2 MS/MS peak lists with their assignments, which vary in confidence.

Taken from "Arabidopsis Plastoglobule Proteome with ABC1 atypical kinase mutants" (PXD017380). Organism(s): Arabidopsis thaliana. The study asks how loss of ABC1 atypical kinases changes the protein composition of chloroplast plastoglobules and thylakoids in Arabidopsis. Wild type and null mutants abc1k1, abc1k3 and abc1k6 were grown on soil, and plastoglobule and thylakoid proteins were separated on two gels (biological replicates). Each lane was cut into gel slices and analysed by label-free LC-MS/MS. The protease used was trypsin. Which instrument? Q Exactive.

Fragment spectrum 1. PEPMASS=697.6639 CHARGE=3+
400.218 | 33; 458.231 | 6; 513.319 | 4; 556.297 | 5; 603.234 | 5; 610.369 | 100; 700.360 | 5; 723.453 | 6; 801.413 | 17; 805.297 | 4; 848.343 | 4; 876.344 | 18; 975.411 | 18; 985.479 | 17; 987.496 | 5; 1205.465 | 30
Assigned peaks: 513.32 is y4, 610.37 is y5 +P, 723.45 is y6 +I, 805.30 is b6, 876.34 is b7 +A, 975.41 is b8 +V, 1205.47 is b10 +DD, 848.34 is a7
Proposed peptide: IYELM(+15.99)DAVDDYIPIPQR with an aluminium ion in place of three protons (+23.958 Da) (unlocalised) (low, 40%); else anything else (low, 60%)
Precursor neutral mass: 2089.970 Da

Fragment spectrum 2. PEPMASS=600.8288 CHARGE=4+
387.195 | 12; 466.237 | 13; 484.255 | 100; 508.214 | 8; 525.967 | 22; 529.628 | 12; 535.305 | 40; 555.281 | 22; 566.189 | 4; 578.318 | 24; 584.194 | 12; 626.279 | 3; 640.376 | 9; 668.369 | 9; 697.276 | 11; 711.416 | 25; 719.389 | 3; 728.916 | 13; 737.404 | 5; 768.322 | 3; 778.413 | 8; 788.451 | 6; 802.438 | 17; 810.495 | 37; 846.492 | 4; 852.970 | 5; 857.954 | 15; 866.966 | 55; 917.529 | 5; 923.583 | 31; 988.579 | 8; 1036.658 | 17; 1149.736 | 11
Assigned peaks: 387.20 is y3 +PDR, 484.26 is y4 +P, 555.28 is y5 +A, 668.37 is y6 +L, 626.28 is y11^2+, 640.38 is b7, 711.42 is b8 +A, 810.50 is b9 +V, 923.58 is b10 +L, 1036.66 is b11 +I, 1149.74 is b12 +L, 728.92 is b15^2+ +PE(+23.96)G, 802.44 is b16^2+ +F, 866.97 is b17^2+ +E, 466.24 is y4-18, 857.95 is b17-18^2+, 584.19 is internal-PE(+23.96)GFE, 697.28 is internal-PE(+23.96)GFEL
Proposed peptide: KGALNVGAVLILPEGFELAPPDR with an aluminium ion in place of three protons (+23.958 Da) (unlocalised) (high, 90%)
Precursor neutral mass: 2399.286 Da